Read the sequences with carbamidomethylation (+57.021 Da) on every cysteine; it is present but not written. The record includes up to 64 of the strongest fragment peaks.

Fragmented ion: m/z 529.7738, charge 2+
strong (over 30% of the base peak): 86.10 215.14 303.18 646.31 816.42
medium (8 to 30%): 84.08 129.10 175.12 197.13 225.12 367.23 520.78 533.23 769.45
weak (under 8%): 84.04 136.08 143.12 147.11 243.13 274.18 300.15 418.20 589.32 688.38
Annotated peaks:
  175.12 y1
  303.18 y2
  418.20 y3
  533.23 y4
  646.31 y5
  816.42 y7
  243.13 b2
  300.15 b3
  225.12 b2-H2O
  215.14 a2
  84.04 imm E-H2O
  86.10 imm L/I
Peptide candidates:
1. ELGLIDDQR | 90%
Modified residues: none
Molecular formula: C44H75N13O17
Theoretical neutral mass: 1057.5404 Da
Precursor error: -6.9 ppm
Cleavages seen: 7 of 8
Protein: tRNA uridine 5-carboxymethylaminomethyl modification enzyme MnmG (mnmG, Q88RW8)
Protein's organism: Pseudomonas putida
Observed mass: 1057.533 Da
Order taken from the database: E1-L2

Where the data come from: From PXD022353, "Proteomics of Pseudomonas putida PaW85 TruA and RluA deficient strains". The sample comes from Pseudomonas putida KT2440. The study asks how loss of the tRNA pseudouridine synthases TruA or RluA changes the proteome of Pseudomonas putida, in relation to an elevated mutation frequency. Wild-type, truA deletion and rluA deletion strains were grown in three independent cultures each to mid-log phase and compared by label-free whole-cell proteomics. Sample details: strain: PaW85 (KT2440 isogenic); material: whole cells; genotype: wild type; medium: M9 glucose + casamino acids; time: mid-log phase. Cleaved with trypsin. Acquisition instrument: LTQ Orbitrap XL.